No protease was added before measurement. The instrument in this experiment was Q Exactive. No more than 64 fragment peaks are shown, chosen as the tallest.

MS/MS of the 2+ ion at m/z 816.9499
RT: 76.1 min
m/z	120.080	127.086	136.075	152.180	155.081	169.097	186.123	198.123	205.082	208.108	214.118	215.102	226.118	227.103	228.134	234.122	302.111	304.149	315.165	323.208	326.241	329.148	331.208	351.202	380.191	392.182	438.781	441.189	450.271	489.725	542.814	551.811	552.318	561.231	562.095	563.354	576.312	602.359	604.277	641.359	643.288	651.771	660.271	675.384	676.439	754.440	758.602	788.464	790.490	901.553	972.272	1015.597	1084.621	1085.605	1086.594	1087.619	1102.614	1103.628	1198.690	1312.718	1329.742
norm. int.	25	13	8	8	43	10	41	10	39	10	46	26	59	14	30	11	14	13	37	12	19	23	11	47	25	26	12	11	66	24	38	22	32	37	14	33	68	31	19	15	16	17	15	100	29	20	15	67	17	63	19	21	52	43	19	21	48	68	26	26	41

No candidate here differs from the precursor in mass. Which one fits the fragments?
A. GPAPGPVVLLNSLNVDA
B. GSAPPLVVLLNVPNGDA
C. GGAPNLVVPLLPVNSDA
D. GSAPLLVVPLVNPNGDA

A
How many b and y ions does each candidate match? 12 for A, 1 for B, 1 for C and 1 for D.

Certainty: 0.99
Matched peaks: a2 127.086, b2 155.081, int. PA 169.097, int. NV-CO 186.123, a3 198.123, y2 205.082, b3-H2O 208.108, int. NV 214.118, int. VD 215.102, b3 226.118, int. LN 228.134, y3 304.149, int. LNS 315.165, int. VLL 326.241, int. PGPV 351.202, b5 380.191, int. PGPVV 450.271, int. PGPVVL 563.354, b7 576.312, b8 675.384, b9 788.464, b10 901.553, b11 1015.597, b12-H2O 1084.621, b12-NH3 1085.605, b12 1102.614, b13-NH3 1198.690, b14-NH3 1312.718, b14 1329.742